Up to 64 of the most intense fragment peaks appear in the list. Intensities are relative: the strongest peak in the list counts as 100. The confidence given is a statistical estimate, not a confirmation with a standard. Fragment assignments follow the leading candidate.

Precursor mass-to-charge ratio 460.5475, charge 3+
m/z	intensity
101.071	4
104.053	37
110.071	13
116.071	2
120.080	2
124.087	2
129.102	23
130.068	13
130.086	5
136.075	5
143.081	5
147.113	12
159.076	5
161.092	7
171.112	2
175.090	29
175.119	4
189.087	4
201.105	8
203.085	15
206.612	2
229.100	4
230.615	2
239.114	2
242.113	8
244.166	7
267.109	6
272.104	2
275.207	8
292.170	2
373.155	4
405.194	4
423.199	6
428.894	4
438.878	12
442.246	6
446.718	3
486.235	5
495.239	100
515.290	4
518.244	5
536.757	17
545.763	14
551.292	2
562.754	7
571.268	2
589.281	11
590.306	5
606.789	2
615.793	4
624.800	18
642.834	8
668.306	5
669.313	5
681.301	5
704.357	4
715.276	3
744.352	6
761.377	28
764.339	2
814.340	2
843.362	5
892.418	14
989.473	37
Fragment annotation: 147.113 [y1]; 275.207 [y2]; 704.357 [y6]; 761.377 [y7]; 892.418 [y8]; 989.473 [y9]; 495.239 [y9++]; 545.763 [y10++]; 589.281 [y11++]; 624.800 [y12++]; 203.085 [b2]; 129.102 [y1-H2O]; 130.086 [y1-NH3]; 744.352 [y7-NH3]; 486.235 [y9-H2O++]; 536.757 [y10-H2O++]; 615.793 [y12-H2O++]; 272.104 [b3-H2O]; 373.155 [b4-H2O]; 175.090 [a2]; 159.076 [int. AS]; 161.092 [int. ST-CO]; 189.087 [int. ST]; 201.105 [int. PM-CO]; 229.100 [int. PM]; 104.053 [Imm-M]
Possible sequences:
1. MASTPMGNEGEKK 0.99
Mods: none | Formula: C55H94N16O21S2 | Precursor error: -1.0 ppm | Intensity explained: 70% | Backbone bonds with an ion: 9 of 12 | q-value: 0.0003 | Measured neutral mass: 1378.621 Da | Order not fixed by the main ion series: N8-E11

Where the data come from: The sample: run type: standard; material: synthetic tryptic peptide pool. Fragmentation: HCD; instrument: Orbitrap Fusion ETD. The peptides are synthetic standards.